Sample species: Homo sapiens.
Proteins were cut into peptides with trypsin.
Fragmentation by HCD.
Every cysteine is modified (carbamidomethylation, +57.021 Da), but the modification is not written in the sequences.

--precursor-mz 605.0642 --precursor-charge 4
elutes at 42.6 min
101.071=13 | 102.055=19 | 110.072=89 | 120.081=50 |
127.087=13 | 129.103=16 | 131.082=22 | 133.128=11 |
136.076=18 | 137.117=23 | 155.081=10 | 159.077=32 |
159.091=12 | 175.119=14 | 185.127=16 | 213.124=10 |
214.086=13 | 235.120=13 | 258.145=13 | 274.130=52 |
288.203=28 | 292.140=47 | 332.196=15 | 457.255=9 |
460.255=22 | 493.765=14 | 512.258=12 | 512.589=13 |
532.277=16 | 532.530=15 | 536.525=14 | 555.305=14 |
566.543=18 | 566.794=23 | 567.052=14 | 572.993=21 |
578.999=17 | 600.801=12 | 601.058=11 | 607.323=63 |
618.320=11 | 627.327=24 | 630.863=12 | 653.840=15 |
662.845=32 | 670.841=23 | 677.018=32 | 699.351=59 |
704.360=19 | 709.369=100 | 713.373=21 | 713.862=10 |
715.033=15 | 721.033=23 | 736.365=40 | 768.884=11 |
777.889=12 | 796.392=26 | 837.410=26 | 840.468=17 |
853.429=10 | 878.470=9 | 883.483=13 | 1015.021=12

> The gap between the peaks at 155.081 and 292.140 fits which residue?
The residue matching the gap of 137.059 is histidine (H), residue mass 137.059.

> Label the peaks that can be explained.
y1 +R 175.12, y2 +I 288.20, y8^2 493.77, y11^2 +PQE 670.84, y12^2 +G 699.35, y13^3 +H 512.26, y14^2 +G 796.39, y19^2 1015.02, y19^3 677.02, y20^3 +P 709.37, y20^4 532.28, y21^4 +H 566.54, b2 +GP 155.08, b3 +H 292.14, b8 713.37, b10 +LG 883.48, b3-18 274.13, a2 127.09, precursor-17^4 600.80, internal PH 235.12, immonium Q 101.07, immonium E 102.06, immonium H 110.07, y13^3+i 512.59, y20^4+i 532.53, y21^4+i 566.79

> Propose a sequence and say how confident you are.
GPHPPGGLLGHGPQEMRGPQEIR
Posterior probability: 99%